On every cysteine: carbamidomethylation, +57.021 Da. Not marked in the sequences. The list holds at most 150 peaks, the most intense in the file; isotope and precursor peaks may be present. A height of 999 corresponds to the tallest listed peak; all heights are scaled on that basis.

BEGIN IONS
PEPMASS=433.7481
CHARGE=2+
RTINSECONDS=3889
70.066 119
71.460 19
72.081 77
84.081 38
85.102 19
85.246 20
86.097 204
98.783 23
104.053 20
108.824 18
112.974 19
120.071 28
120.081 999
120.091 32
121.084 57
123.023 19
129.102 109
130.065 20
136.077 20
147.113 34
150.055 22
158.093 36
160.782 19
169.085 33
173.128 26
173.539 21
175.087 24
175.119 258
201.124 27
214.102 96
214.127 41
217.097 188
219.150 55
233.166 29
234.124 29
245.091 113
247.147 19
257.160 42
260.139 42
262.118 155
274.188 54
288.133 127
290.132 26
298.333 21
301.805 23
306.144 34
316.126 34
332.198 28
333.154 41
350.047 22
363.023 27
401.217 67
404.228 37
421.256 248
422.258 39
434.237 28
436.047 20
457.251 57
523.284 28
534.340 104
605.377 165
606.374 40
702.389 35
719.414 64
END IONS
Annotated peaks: 72.081 imm(V), 86.097 imm(L/I), 120.081 imm(F), 121.084 imm(F) M+1, 158.093 y1-NH3, 175.119 y1, 234.124 a2, 245.091 b2-NH3, 257.160 y2-NH3, 262.118 b2, 274.188 y2, 316.126 b3-NH3, 332.198 internal ALF, 333.154 b3, 404.228 y3-NH3, 421.256 y3, 422.258 y3 M+1, 534.340 y4, 605.377 y5, 702.389 y6-NH3, 719.414 y6
Assignment: FNALFVR (high, 99%)
Modified residues: none
Calculated monoisotopic mass: 865.4810 Da
Error: +0.7 ppm
Explained intensity: 62%
Bond coverage: 6 of 6
Measured neutral mass: 865.482 Da

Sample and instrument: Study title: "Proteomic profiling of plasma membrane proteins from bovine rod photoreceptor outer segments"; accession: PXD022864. The study's record names Bos taurus and Mus musculus. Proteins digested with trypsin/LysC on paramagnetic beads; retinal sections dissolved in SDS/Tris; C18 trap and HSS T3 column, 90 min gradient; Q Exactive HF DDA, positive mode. Sample conditions: material: retina serial section; section number: 5. The peptides result from digestion with trypsin. The measurements used Q Exactive HF as the mass spectrometer and HCD for fragmentation.